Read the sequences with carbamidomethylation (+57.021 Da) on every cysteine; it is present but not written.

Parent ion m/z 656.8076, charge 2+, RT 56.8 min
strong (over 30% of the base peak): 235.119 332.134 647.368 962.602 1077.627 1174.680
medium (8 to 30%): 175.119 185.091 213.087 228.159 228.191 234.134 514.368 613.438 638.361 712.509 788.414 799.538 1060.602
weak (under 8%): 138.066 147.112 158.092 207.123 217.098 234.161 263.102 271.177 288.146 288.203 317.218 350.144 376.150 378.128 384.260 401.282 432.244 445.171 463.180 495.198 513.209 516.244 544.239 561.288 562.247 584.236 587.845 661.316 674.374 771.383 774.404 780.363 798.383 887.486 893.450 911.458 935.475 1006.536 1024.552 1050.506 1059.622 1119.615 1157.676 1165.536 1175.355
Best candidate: FDDFNLEDAVK - 90%
Modifications: none; Calculated monoisotopic mass: 1311.5983 Da; Error: +1.8 ppm; Protein: CD99 antigen-like protein 2 (CD99L2, Q8TCZ2); Protein positions: 27-37; Cleavage: one end was not made by the enzyme; Order taken from the database: A9-V10
Peak labels:
ion	m/z
y(1)	147.112
b(2)	263.102
y(3)	317.218
b(3)	378.128
y(4)	432.244
y(5)	561.288
y(6)	674.374
y(7)-NH3	771.383
y(7)	788.414
y(8)	935.475
y(9)	1050.506
y(10)	1165.536

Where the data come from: In terms of species, the sample is from Homo sapiens. Protein cleavage by trypsin. Fragmentation was done with HCD.